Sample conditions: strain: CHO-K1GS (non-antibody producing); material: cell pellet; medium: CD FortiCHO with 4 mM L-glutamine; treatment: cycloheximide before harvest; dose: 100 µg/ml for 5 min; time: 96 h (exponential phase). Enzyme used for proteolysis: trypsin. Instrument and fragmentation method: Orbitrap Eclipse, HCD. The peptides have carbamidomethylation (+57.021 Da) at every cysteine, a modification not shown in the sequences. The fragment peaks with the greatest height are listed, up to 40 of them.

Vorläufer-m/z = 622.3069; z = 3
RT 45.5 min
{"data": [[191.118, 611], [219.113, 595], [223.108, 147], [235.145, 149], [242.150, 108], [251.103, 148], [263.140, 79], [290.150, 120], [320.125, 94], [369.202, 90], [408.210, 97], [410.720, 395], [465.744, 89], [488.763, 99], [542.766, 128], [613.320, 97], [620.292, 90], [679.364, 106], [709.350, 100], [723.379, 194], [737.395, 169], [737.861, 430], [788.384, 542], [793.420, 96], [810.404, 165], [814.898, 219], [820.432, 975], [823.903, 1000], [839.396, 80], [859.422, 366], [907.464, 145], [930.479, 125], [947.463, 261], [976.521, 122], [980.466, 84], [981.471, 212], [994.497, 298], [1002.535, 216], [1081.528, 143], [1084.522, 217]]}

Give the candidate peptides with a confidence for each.
FAATGSFVHHMTGLSSSK (99%)

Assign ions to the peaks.
191.118 = a(2) | 219.113 = b(2) | 290.150 = b(3) | 408.210 = y(4) | 542.766 = y(10)++ | 679.364 = y(7) | 709.350 = y(13)++ | 737.861 = y(14)++ | 788.384 = y(15)++ | 810.404 = y(8) | 814.898 = y(16)-H2O++ | 823.903 = y(16)++ | 859.422 = y(17)++ | 947.463 = y(9) | 1084.522 = y(10)